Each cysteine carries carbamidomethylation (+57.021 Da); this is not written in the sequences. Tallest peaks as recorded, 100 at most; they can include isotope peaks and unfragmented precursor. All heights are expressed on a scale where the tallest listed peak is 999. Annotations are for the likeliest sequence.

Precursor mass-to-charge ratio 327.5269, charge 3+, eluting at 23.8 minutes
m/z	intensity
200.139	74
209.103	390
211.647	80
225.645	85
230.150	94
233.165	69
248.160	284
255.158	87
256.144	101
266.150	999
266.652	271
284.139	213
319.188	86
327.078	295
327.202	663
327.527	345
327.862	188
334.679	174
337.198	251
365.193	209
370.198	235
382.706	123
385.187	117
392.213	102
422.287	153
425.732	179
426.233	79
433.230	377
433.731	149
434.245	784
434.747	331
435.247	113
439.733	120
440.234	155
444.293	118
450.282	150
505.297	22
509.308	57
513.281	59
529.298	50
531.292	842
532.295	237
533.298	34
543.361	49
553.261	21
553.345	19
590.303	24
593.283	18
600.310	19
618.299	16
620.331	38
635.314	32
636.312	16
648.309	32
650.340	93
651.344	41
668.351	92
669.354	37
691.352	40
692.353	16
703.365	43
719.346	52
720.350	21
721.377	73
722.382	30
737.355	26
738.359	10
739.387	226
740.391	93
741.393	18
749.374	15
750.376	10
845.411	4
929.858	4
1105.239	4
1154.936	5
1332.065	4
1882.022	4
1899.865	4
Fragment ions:
266.150,y4++
531.292,y4
209.103,internal AH
327.527,p+++
248.160,y2
266.652,y4++ M+1
337.198,internal KAH
532.295,y4 M+1
370.198,y6++
739.387,y6
284.139,internal PW
327.862,p+++ M+1
425.732,y7-NH3++
334.679,y5++
422.287,a4
450.282,b4
385.187,internal PWT
256.144,internal PW-CO
230.150,y2-H2O
740.391,y6 M+1
650.340,y5-H2O
668.351,y5
225.645,b4++
426.233,y7-NH3++ M+1
200.139,internal KA
721.377,y6-H2O
513.281,y4-H2O
651.344,y5-H2O M+1
669.354,y5 M+1
533.298,y4 M+2
722.382,y6-H2O M+1
741.393,y6 M+2
Proposed peptides:
1. IKAHPWTK, probability 0.99
Formula: C47H73N13O10 | Intensity explained: 58% | Bonds covered: 4 of 7

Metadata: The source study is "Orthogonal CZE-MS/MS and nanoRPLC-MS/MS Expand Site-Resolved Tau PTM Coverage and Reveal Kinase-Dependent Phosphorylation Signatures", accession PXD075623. Sampled organism(s): Homo sapiens. Sample details: material: recombinant tau protein; treatment: GSK3β in vitro phosphorylation; tau isoform: 2N4R. Protein digestion was performed with trypsin. Data were collected with HCD fragmentation on Orbitrap Exploris 480.